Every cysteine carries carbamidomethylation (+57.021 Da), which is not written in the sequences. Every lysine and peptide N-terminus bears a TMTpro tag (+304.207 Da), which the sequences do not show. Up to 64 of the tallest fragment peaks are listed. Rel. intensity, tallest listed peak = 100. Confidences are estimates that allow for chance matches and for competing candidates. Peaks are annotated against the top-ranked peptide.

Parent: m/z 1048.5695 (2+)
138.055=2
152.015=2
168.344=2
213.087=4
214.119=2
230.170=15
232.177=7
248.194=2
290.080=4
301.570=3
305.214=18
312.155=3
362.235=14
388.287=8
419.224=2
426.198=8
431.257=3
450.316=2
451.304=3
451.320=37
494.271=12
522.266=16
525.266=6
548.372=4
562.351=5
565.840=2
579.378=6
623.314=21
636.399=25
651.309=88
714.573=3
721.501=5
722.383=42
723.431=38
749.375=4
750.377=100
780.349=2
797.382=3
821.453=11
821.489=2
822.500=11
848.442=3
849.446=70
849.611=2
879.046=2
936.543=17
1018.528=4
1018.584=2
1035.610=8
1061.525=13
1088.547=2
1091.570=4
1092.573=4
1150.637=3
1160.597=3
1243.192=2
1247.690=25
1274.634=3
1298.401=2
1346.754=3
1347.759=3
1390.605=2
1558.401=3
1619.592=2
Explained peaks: y1 +K at 451.32, y2 +Q at 579.38, y3 +G at 636.40, y4 +S at 723.43, y5 +V at 822.50, y6 +N at 936.54, y7 +V at 1035.61, y8 +D at 1150.64, y9 +P at 1247.69, y10 +V at 1346.75, b1 +G at 362.24, b2 +C at 522.27, b3 +E at 651.31, b4 +V at 750.38, b5 +V at 849.45, b7 +PD at 1061.53, b8 +V at 1160.60, b9 +N at 1274.63, y2-NH3 at 562.35, y7-NH3 at 1018.58, a2 at 494.27, a3 at 623.31, a4 at 722.38, a5 at 821.45, internal PD at 213.09, internal VN at 214.12, internal CE at 290.08, internal VPD at 312.16, internal PDVN at 426.20, internal PDVNV at 525.27, cleaved tag at 305.21, y10 M+1 at 1347.76
Putative peptide: GCEVVPDVNVSGQK
Confidence: firm
Alternative assignments: none in contention
Mods: only the fixed ones
Calculated monoisotopic mass: 2095.1229 Da
Cleavages seen: 13 of 13
From protein: FERM domain containing kindlin 3 (Fermt3, B2GVB9)
Protein positions: 402-415
Observed mass: 2095.124 Da

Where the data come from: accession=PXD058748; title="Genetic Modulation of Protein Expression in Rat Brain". The biological source of the sample is Rattus norvegicus. Experimental condition: material: whole brain. The digestion used trypsin. Measured on Orbitrap Fusion (HCD).